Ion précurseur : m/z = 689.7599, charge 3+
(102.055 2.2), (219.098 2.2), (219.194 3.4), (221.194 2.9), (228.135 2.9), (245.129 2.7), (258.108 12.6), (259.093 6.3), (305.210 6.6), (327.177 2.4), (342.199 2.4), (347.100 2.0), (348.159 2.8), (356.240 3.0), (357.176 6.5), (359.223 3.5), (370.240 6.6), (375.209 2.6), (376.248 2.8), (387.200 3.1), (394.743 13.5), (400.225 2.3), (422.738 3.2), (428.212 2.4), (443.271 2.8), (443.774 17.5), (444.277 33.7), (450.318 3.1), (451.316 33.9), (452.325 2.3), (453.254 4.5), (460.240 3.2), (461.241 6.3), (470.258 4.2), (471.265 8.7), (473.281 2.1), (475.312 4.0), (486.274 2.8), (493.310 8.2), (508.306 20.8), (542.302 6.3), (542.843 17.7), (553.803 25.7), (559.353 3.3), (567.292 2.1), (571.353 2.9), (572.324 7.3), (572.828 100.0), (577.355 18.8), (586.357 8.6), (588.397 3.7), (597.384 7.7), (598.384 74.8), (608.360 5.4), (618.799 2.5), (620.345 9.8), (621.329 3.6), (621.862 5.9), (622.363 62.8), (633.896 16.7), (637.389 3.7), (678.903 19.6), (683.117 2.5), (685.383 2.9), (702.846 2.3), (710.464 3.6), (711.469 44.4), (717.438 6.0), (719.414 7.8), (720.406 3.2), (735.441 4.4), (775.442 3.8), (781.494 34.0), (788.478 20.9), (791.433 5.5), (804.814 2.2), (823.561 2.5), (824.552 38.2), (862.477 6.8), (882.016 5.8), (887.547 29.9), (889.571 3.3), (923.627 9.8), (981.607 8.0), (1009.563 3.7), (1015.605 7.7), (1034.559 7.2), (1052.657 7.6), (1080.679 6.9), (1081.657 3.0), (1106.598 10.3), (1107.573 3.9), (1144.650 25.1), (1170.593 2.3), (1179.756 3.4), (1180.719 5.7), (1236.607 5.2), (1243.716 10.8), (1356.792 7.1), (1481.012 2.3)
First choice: [iTRAQ8plex]-AVLEAVQEVLIFK[iTRAQ8plex]
Estimated confidence: 0.99
Close rivals: nothing close
Modifications: an iTRAQ 8-plex tag on the N-terminus and an iTRAQ 8-plex tag on K13 | Calculated monoisotopic mass: 2066.2601 Da | From protein: SEC7 domain-containing protein (PTTT1_LOCUS9206, A0A8J9T0E8) | Neutral mass: 2066.258 Da | Order taken from the database: none
Labelled peaks:
| m/z | ion |
|---|---|
| 102.055 | imm E |
| 305.210 | cleaved tag |
| 342.199 | int VLE |
| 356.240 | y3++ |
| 357.176 | int VQE |
| 376.248 | b1+ |
| 428.212 | int EAVQ |
| 451.316 | y1+ |
| 470.258 | int QEVL |
| 475.312 | b2+ |
| 588.397 | b3+ |
| 598.384 | y2+ |
| 711.469 | y3+ |
| 717.438 | b4+ |
| 788.478 | b5+ |
| 824.552 | y4+ |
| 887.547 | b6+ |
| 923.627 | y5+ |
| 1015.605 | b7+ |
| 1052.657 | y6+ |
| 1144.650 | b8+ |
| 1180.719 | y7+ |
| 1243.716 | b9+ |
| 1356.792 | b10+ |

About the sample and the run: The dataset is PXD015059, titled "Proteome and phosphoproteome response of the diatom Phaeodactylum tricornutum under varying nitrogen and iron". Sample: Phaeodactylum tricornutum. Sample conditions: material: cells. The enzyme used for digestion was trypsin. Analysis was carried out on LTQ Orbitrap Velos.